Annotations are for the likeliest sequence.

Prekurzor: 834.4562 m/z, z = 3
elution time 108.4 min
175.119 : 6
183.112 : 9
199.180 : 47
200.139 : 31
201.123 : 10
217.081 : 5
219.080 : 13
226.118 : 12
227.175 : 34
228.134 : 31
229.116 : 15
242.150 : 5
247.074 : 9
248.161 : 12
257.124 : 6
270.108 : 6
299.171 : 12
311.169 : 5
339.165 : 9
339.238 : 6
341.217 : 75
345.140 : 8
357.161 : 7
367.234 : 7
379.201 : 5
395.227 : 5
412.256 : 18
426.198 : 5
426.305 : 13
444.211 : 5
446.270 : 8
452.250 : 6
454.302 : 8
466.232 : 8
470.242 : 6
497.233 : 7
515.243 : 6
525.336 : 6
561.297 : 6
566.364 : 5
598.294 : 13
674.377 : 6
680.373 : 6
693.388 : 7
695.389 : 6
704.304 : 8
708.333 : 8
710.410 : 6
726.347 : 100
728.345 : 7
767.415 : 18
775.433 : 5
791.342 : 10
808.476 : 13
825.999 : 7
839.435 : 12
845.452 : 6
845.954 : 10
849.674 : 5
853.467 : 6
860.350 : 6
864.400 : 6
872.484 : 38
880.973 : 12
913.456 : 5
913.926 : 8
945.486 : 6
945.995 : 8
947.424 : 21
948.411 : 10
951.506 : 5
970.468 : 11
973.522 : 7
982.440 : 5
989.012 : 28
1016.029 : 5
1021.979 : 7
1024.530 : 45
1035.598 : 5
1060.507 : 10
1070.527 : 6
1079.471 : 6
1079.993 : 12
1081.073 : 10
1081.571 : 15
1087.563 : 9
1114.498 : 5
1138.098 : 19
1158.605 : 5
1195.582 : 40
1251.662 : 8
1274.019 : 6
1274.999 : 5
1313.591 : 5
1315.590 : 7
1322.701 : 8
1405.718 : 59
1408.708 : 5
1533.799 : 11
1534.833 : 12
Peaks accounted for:
199.180 a2
200.139 internal LN-CO
217.081 internal SE
219.080 internal SM
226.118 internal PQ
227.175 b2
228.134 internal LN
248.161 y2
299.171 internal NIA
339.238 internal KPL
341.217 b3
345.140 internal SEAG
357.161 internal PQM
379.201 y3
412.256 internal LNIA
426.305 a4
454.302 b4
466.232 y4
470.242 internal LPQM
525.336 b5
598.294 y10(2+)
708.333 y6-H2O
726.347 y6
767.415 y13(2+)
839.435 y7
845.452 y15(2+)
845.954 y15(2+) iso1
880.973 y16(2+)
945.486 y17(2+)
945.995 y17(2+) iso1
951.506 b10-NH3
970.468 y8
989.012 y18(2+)
1024.530 y19(2+)
1081.073 y20(2+)
1081.571 y20(2+) iso1
1138.098 y21(2+)
1195.582 y10
1405.718 y12
1533.799 y13
Sequences that fit:
1. ILNIASEAGVKPLPQMIPYSMTK: 0.99
Calculated monoisotopic mass: 2500.3433 Da
Intensity explained: 63%
Bonds covered: 16 of 22
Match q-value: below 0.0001
Protein: Oxidoreductase (BATR1942_14520, A0ABM5M0Z2)
Location: 136-158
Species: Bacillus atrophaeus

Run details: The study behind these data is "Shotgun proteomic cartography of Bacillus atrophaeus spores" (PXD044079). The biological source of the sample is Bacillus atrophaeus ATCC 9372. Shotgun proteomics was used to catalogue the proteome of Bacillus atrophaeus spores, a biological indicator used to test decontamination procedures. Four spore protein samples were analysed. Sample details: strain: ATCC 9372; material: spores; extract: SDS-PAGE single band, trypsin digest. Proteolytic enzyme: trypsin. Mass spectrometer: Q Exactive HF.